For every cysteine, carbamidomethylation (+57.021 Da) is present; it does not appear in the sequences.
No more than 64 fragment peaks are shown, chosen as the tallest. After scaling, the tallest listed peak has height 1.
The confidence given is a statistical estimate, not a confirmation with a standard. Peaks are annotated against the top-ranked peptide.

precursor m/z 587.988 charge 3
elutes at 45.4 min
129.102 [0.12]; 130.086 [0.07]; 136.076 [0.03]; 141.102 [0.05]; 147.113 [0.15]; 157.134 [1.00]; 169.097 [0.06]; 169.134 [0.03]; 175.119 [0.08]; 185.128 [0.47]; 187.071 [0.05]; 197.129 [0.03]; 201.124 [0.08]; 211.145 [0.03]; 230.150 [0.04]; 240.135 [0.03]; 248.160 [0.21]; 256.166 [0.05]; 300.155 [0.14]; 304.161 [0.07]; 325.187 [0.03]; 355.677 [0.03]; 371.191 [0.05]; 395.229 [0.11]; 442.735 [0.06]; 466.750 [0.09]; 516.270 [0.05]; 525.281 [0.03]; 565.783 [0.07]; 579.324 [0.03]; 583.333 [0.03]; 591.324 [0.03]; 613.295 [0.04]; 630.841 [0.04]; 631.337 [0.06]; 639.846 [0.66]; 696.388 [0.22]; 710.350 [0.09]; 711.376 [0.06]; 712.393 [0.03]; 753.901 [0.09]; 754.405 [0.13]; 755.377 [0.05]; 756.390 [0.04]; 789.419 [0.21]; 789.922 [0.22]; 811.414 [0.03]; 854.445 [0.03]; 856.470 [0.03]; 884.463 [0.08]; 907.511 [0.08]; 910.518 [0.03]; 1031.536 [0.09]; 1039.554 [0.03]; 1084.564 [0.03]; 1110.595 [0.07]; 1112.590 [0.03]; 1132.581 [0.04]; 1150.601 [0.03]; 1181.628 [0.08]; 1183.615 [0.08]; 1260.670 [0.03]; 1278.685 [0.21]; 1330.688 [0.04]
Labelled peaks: y1+ +K at 147.113, y2+ +T at 248.160, y3+ +F at 395.229, y7+ at 910.518, y8+ +E at 1039.554, y9+ +A at 1110.595, y10+ +A at 1181.628, y10++ at 591.324, y11+ +P at 1278.685, y11++ at 639.846, y12++ +L at 696.388, y13++ +D at 753.901, y14++ +A at 789.419, b2+ +AL at 185.128, b3+ +A at 256.166, b4+ +D at 371.191, y1-H2O+ at 129.102, y1-NH3+ at 130.086, y2-H2O+ at 230.150, y11-H2O+ at 1260.670, y11-H2O++ at 630.841, y11-NH3++ at 631.337, a2+ at 157.134, internal PA-CO at 141.102, internal PA at 169.097, internal AD at 187.071, internal LP at 211.145, internal PAA at 240.135, internal LAD at 300.155, internal PAAER at 525.281, Imm-Y at 136.076, y13++ isotope at 754.405, y14++ isotope at 789.922
Hits:
- ALADLPAAERPYVFTK (99%)
Calculated monoisotopic mass: 1760.9461 Da | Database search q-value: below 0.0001 | Source protein: Aldo/keto reductase (FRAAL0602, Q0RT27) | Residues: 63-78 | Taxon: Frankia alni | Precursor neutral mass: 1760.942 Da
Another precursor seems to contribute: HLFDLEVPVQATHVR (3+, m/z 587.65): y1+ at 175.119, y5+ at 583.333, b6+ at 755.377, b7+ at 854.445, y8+ at 907.511

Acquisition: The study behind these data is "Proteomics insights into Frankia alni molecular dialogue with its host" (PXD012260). The origin of the sample is Frankia alni ACN14a. Conditions of this sample: strain: ACN14a. Cleaved with trypsin. The mass spectrometer was Q Exactive.